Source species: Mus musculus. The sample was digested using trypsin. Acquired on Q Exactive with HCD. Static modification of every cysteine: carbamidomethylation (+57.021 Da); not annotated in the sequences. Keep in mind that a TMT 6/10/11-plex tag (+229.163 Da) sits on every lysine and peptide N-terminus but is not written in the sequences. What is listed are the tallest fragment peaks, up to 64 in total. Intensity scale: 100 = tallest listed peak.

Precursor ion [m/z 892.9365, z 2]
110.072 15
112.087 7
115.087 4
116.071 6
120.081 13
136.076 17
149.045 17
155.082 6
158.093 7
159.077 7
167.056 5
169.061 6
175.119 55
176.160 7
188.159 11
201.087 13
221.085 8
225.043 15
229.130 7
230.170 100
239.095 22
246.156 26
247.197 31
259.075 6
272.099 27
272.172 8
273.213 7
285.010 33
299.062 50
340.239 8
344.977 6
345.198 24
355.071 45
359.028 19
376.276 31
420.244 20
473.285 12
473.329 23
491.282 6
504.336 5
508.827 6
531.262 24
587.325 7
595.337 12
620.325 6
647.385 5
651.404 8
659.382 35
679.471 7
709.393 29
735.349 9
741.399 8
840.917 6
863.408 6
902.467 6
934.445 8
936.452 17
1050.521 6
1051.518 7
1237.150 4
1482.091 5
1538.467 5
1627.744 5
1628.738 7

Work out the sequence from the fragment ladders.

A neutral mass of 1783.858 Da follows from the precursor at m/z 892.9365 with charge 2+.

y-ion ladder, read starting at the C-terminus, from H2O plus a proton (19.018):
y1 175.119: +156.101 = R
y2 246.156: +71.037 = A
y ion 1050.521: +804.365 = a gap (residues unknown)
The whole peptide (MH+) lies 734.34 above the last y ion, matching a gap (residues unknown)

Here is the b series, read from the N-terminus and starting from a proton (1.007):
b1 420.244: +419.237 = W(+3.99) with the terminal +229.16
b2 491.282: +71.038 = A
b3 620.325: +129.043 = E
b4 735.349: +115.024 = D
b5 863.408: +128.059 = Q
b6 934.445: +71.037 = A

From b 934.445, y 246.156 and the neutral mass: 605.27 = a gap (residues unknown)

Together the steps give W[Trp->Kynurenin]AEDQA[605.27 Da]AR, with each open stretch written as its mass.

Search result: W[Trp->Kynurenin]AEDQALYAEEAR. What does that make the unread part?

605.27 = LYAEE (calculated 605.270)
Total: 1783.858 Da calculated, 1783.858 Da from the precursor.

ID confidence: strong
Marked peaks: immonium R-NH3 (112.09), immonium Y (136.08), y_1-NH3 (158.09), y_1 (175.12), y_2-NH3 (229.13), cleaved tag (230.17), y_2 (246.16), b_1 (420.24), b_2 (491.28), b_3 (620.33), b_4 (735.35), b_5 (863.41), b_6 (934.45), y_9 (1050.52), y_9 iso1 (1051.52)